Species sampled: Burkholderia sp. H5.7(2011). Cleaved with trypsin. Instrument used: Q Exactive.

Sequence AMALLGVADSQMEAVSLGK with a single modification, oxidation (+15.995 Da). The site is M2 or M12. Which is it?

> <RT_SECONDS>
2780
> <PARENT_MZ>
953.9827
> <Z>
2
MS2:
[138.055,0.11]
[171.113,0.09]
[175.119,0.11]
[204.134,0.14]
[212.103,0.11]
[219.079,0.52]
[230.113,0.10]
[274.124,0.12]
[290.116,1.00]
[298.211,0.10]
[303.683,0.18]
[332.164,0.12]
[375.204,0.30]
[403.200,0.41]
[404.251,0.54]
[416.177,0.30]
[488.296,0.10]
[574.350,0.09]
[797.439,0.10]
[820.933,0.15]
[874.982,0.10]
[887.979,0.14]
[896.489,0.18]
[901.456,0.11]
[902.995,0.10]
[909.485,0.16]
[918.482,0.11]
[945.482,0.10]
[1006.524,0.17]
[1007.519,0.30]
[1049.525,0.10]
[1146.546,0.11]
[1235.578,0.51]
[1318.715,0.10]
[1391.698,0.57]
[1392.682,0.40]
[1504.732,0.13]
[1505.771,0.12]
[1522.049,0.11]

With the modification on M2 there is a fit to b_2 at 219.079, b_3 at 290.116 and y_14 at 1391.698; with it on M12 there is not. Site: M2. Peptide: AM(+15.99)ALLGVADSQMEAVSLGK.

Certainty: 99%
Fragment assignments:
171.113,internal LG
204.134,y_2
219.079,b_2
290.116,b_3
298.211,internal ALL
332.164,internal M(+15.99)AL
375.204,a_4
403.200,b_4
404.251,y_4
574.350,y_6
918.482,y_18^2
945.482,b_10
1049.525,y_10
1146.546,y_11-H2O
1235.578,y_12
1391.698,y_14